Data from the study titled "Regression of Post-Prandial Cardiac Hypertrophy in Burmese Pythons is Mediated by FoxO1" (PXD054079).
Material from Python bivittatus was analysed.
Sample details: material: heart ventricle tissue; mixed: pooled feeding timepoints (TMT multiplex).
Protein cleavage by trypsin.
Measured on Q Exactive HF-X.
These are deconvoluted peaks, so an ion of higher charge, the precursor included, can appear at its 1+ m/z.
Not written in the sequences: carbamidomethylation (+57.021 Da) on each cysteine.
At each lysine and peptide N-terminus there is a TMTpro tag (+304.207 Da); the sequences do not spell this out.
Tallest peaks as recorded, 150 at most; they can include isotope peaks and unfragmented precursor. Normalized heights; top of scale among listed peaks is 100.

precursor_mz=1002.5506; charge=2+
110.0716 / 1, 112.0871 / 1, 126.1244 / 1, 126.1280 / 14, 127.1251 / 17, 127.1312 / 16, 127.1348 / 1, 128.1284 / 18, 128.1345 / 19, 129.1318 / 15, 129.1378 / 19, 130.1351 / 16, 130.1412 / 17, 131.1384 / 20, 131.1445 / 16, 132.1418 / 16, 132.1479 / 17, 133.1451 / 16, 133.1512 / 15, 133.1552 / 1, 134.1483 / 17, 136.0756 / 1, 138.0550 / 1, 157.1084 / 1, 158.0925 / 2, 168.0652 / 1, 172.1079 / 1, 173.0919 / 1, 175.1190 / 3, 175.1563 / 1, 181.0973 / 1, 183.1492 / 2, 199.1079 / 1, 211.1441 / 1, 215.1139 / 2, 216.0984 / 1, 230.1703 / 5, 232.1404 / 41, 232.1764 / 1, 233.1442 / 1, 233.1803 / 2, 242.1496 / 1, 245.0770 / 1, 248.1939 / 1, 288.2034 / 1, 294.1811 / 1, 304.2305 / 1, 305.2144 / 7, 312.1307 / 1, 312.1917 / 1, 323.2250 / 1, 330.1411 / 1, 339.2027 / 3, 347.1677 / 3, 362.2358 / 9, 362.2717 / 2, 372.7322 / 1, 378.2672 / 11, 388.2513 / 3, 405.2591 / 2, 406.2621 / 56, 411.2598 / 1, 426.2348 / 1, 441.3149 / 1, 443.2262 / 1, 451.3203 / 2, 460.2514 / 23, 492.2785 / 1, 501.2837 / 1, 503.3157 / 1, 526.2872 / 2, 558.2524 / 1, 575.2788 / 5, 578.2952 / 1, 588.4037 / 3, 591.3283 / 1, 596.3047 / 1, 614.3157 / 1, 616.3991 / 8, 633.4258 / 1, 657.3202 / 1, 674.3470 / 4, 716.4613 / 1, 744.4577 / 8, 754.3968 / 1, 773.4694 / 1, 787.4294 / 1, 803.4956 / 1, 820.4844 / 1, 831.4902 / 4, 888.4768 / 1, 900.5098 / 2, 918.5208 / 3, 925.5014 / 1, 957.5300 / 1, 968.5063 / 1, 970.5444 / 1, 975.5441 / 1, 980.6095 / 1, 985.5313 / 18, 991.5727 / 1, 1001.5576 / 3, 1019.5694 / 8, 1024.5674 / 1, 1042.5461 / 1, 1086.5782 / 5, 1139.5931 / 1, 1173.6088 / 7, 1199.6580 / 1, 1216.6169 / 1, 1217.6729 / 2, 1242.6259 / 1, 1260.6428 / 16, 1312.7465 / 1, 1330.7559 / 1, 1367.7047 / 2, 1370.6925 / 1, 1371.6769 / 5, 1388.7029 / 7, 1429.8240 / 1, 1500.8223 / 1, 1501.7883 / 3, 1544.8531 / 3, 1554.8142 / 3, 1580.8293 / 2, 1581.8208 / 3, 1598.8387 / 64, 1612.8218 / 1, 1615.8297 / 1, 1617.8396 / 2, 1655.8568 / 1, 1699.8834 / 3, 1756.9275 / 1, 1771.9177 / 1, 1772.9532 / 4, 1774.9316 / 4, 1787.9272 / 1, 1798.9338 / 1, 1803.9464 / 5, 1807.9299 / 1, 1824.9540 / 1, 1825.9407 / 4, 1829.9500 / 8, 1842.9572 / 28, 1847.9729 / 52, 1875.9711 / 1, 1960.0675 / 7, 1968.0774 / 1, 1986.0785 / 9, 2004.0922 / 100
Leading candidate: TPLQSSTPTIVDLDGR, 0.99
Mods: only the fixed ones
Elemental formula: C80[13C]7H147N21[15N]2O30
Calculated mass: 2003.0860 Da
Error: +0.3 ppm
Share of listed intensity explained: 79%
Bonds covered: 15 of 15
Precursor neutral mass: 2003.087 Da
Residues the ladder does not order: none
Labelled peaks: y1 (175.1190) | y2 (232.1404) | y3 (347.1677) | y4 (460.2514) | y5 (575.2788) | y6 (674.3470) | y7 (787.4294) | y8 (888.4768) | y9 (985.5313) | y10 (1086.5782) | y11 (1173.6088) | y12 (1260.6428) | y13 (1388.7029) | y14 (1501.7883) | y15 (1598.8387) | b1 (406.2621) | b2 (503.3157) | b3 (616.3991) | b4 (744.4577) | b5 (831.4902) | b6 (918.5208) | b7 (1019.5694) | b9 (1217.6729) | b10 (1330.7559) | b11 (1429.8240) | b12 (1544.8531) | b14 (1772.9532) | y1-H2O (157.1084) | y1-NH3 (158.0925) | y2-NH3 (215.1139) | y3-NH3 (330.1411) | y4-NH3 (443.2262) | y5-NH3 (558.2524) | y6-NH3 (657.3202) | y9-NH3 (968.5063) | y12-H2O (1242.6259) | y13-H2O (1370.6925) | y13-NH3 (1371.6769) | y15-H2O (1580.8293) | y15-NH3 (1581.8208) | b6-H2O (900.5098) | b9-H2O (1199.6580) | b10-H2O (1312.7465) | a1 (378.2672) | a3 (588.4037) | a4 (716.4613) | a5 (803.4956) | a7 (991.5727) | p (2004.0922) | int(TP-H2O) (181.0973) | int(PL-CO) (183.1492) | int(TP) (199.1079) | int(PL) (211.1441) | int(QS) (216.0984) | int(LQ) (242.1496) | int(PTI-H2O) (294.1811) | int(PTI) (312.1917) | int(PLQ) (339.2027) | int(PTIV) (411.2598) | int(PLQS) (426.2348) | int(PTIVD) (526.2872) | int(PLQSST) (614.3157) | imm(R-NH3) (112.0871) | cleaved tag (305.2144) | reporter ion (126.1244) | reporter ion (126.1280) | reporter ion (127.1251) | reporter ion (127.1312) | reporter ion (127.1348) | reporter ion (128.1284) | reporter ion (128.1345) | reporter ion (129.1318) | reporter ion (129.1378) | reporter ion (130.1351) | reporter ion (130.1412) | reporter ion (131.1384) | reporter ion (131.1445) | reporter ion (132.1418) | reporter ion (132.1479) | reporter ion (133.1451) | reporter ion (133.1512) | reporter ion (133.1552) | reporter ion (134.1483) | y2 iso1 (233.1442)